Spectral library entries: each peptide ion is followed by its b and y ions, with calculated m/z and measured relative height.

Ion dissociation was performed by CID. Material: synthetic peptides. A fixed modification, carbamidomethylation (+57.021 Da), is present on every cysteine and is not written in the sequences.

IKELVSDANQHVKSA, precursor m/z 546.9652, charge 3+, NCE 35
177.087 2 y2
242.186 9 b2
242.660 4 b4^2
271.158 1 y5^2
305.182 7 y3
371.229 9 b3
392.209 2 y7^2
393.224 1 b7^2
404.250 4 y4
427.728 16 y8^2
428.742 6 b8^2
484.313 5 b4
485.241 5 y9^2
528.757 17 y10^2
541.309 3 y5
578.291 19 y11^2
583.381 6 b5
618.323 6 b11^2
634.833 24 y12^2
667.857 7 b12^2
669.368 2 y6
670.413 2 b6
699.355 100 y13^2
731.904 16 b13^2
763.402 10 y14^2
775.420 2 b14^2
783.411 2 y7
785.440 10 b7
854.448 2 y8
969.475 1 y9
970.520 1 b9
1056.507 4 y10

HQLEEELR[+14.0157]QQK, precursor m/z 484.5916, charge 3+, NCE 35
147.113 2 y1
266.125 11 b2
275.171 1 y2
319.151 6 b5^2
343.719 50 y5^2
379.209 4 b3
383.672 2 b6^2
403.230 9 y3
408.240 9 y6^2
440.214 3 b7^2
472.762 100 y7^2
508.251 12 b4
525.272 4 b8^2
537.283 6 y8^2
573.347 6 y4
589.302 6 b9^2
593.825 58 y9^2
637.294 7 b5
653.331 38 b10^2
657.854 59 y10^2
686.431 3 y5
766.337 19 b6
815.473 1 y6

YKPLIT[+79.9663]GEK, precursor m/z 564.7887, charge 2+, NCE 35
292.166 44 b2
333.177 3 y3
370.683 1 y6^2
419.210 2 y7^2
483.257 2 y8^2
502.302 1 b4
514.191 4 y4
615.386 3 b5
627.275 2 y5
740.359 9 y6
837.412 100 y7
982.465 1 b8

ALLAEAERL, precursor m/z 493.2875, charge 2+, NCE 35
185.128 25 b2
244.645 1 y4^2
288.203 15 y2
298.213 39 b3
369.250 30 b4
401.227 69 y7^2
417.246 19 y3
427.740 100 b8^2
457.769 8 y8^2
488.283 20 y4
498.292 2 b5
569.329 14 b6
617.325 66 y5
688.362 82 y6
698.372 10 b7
801.446 64 y7
854.473 23 b8

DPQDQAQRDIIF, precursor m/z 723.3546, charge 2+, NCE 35
279.170 6 y2
527.731 11 b9^2
584.231 44 b5
617.315 2 y10^2
640.815 100 b11^2
655.268 2 b6
663.382 3 y5
665.841 3 y11^2
783.327 3 b7
791.441 2 y6
862.478 2 y7
939.428 3 b8
990.537 1 y8
1054.455 3 b9
1167.539 26 b10

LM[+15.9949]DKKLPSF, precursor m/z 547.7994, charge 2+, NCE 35
253.118 17 y2
261.127 17 b2
350.171 100 y3
376.154 22 b3
417.740 11 y7^2
421.744 17 b7^2
463.255 17 y4
465.260 61 b8^2
491.257 44 y8^2
504.249 11 b4
591.350 17 y5
632.344 22 b5
719.445 28 y6
745.428 89 b6
834.472 67 y7

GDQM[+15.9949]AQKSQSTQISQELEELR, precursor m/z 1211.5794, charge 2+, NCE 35
417.246 7 y3
448.150 2 b4
519.187 3 b5
546.288 8 y4
647.245 6 b6
659.372 17 y5
775.340 3 b7
780.897 1 y13^2
788.415 15 y6
862.372 5 b8
888.460 7 y15^2
916.473 13 y7
952.490 6 y16^2
988.008 15 y17^2
990.431 7 b9
1003.505 86 y8
1061.526 8 y18^2
1077.463 5 b10
1116.589 100 y9
1125.555 66 y19^2
1178.511 7 b11
1183.069 1 y20^2
1244.648 20 y10
1306.569 5 b12
1345.696 25 y11
1419.653 15 b13
1432.728 49 y12
1506.685 3 b14
1560.786 26 y13
1634.744 4 b15
1647.818 93 y14
1763.786 5 b16
1775.913 25 y15
1876.870 4 b17
1903.972 6 y16
1975.009 3 y17

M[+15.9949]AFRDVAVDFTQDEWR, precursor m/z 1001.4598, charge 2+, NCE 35
361.198 16 y2
490.241 24 y3
522.249 1 b4
605.268 2 y4
637.276 8 b5
683.325 1 y11^2
733.326 2 y5
736.345 3 b6
740.839 1 y12^2
807.382 3 b7
818.889 2 y13^2
821.364 1 b14^2
834.374 4 y6
892.424 5 y14^2
906.450 6 b8
914.404 3 b15^2
927.942 6 y15^2
981.442 100 y7
1021.477 53 b9
1096.469 11 y8
1168.546 3 b10
1195.538 5 y9
1266.575 8 y10
1269.593 3 b11
1365.643 17 y11
1397.652 2 b12
1480.670 7 y12
1512.679 26 b13
1641.721 14 b14
1827.801 3 b15